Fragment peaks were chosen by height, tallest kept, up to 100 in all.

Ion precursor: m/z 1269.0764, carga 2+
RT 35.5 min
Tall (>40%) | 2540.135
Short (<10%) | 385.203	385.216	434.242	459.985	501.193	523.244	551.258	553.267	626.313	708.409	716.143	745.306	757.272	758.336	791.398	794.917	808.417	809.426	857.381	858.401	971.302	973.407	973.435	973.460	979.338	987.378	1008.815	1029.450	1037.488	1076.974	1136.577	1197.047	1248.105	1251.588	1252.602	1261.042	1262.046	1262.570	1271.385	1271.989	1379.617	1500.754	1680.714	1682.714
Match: LAAENSGDVDGEQDVDNALANYEK (0.90)
Calculated mass: 2536.1201 Da | Mass error: +7.1 ppm | Cleavages seen: 10 of 23 | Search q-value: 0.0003 | Source protein: Glycine--tRNA ligase beta subunit (glyS, Q57EW1) | Position in protein: 568-591
Identified fragments: 553.267 = y4, 808.417 = y7, 1037.488 = y9, 1136.577 = y10, 1251.588 = y11, 1379.617 = y12, 1680.714 = y15, 1076.974 = y20^2+, 385.203 = b4, 758.336 = b8, 1029.450 = b11, 791.398 = y7-NH3, 1252.602 = y11 iso1

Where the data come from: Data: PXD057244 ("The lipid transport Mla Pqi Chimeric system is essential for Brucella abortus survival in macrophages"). Taxon: Brucella abortus. The study characterises Mpc, a lipid transport complex with homology to the Mla and Pqi systems, in Brucella abortus, looking at its roles in envelope stress tolerance, macrophage survival and outer membrane vesicle lipid composition. This proteomics dataset is a Strep-tag pull-down of MpcA from a strain carrying chromosomal MpcA-StrepTag, used to identify its interaction partners. Recorded for this sample: material: cell lysate; extract: Strep-tag affinity pull-down of MpcA (MagStrep XT beads). The protein sample was treated with trypsin for digestion. Spectrometer: timsTOF Pro.